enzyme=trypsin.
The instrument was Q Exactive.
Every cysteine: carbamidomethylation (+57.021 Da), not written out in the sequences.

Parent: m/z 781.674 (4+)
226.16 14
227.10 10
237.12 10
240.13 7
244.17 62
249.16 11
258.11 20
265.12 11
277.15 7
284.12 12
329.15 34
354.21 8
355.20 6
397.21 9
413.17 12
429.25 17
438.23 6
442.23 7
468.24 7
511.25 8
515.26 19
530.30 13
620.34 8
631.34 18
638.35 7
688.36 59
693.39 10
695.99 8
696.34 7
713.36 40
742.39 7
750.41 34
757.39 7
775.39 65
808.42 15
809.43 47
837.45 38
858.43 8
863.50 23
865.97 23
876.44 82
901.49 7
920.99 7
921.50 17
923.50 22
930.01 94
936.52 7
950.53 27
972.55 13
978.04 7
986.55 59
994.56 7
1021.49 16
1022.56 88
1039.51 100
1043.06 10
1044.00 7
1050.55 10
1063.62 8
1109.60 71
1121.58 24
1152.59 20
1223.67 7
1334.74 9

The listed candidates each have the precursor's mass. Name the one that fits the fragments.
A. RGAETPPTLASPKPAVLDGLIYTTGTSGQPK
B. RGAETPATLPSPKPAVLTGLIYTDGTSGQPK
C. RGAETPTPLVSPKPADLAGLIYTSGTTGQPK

Answer: C, RGAETPTPLVSPKPADLAGLIYTSGTTGQPK. Compare the matched b and y ions: 12 for A, 3 for B and 21 for C.

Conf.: high, 99%
Identified fragments: 244.17 y2, 429.25 y4, 530.30 y5, 631.34 y6, 688.36 y7, 775.39 y8, 876.44 y9, 1039.51 y10, 1152.59 y11, 515.26 b5, 713.36 b7, 923.50 b9, 1022.56 b10, 1109.60 b11, 1334.74 b13, 809.43 b16++, 865.97 b17++, 901.49 b18++, 930.01 b19++, 620.34 b19+++, 986.55 b20++, 226.16 y2-H2O, 354.21 y3-H2O, 355.20 y3-NH3, 757.39 y8-H2O, 858.43 y9-H2O, 1021.49 y10-H2O, 511.25 y10-H2O++, 696.34 b7-NH3, 920.99 b19-H2O++, 237.12 internal YT-CO, 249.16 internal IY-CO, 258.11 internal GAE, 265.12 internal YT, 277.15 internal IY, 284.12 internal PAD, 397.21 internal TPTP, 468.24 internal PADLA